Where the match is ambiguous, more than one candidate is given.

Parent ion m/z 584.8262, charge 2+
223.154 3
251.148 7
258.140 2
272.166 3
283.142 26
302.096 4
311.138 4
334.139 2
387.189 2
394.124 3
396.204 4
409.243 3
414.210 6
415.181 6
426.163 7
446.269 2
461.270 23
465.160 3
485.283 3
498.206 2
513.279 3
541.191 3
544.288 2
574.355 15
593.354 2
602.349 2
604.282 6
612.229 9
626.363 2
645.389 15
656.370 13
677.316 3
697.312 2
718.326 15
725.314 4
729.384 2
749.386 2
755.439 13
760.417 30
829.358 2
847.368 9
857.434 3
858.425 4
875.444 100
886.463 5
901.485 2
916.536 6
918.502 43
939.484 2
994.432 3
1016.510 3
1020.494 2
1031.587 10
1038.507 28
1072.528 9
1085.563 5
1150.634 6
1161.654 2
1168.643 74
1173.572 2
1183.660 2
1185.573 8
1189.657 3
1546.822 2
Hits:
  HLYVLAAEPR: 0.99
Mods: none
Formula: C54H85N15O14
Bond coverage: 6 of 9
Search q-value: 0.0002
Residues the ladder does not order: A6-E8, P9-R10
Peaks accounted for:
y2 272.166
y6 656.370
y7 755.439
y8 918.502
y9 1031.587
b2 251.148
b3 414.210
b4 513.279
b5 626.363
y8-NH3 901.485
b3-H2O 396.204
a2 223.154
a4 485.283
precursor 1168.643

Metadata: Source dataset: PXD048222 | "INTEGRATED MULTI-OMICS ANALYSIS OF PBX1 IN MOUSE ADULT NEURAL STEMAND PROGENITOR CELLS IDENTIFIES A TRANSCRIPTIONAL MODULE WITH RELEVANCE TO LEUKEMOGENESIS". The sample was taken from Mus musculus. The digesting enzyme was trypsin. Spectrometer: timsTOF Pro 2. Multiply charged fragments may be listed at their singly charged m/z, since the data were charge-deconvoluted.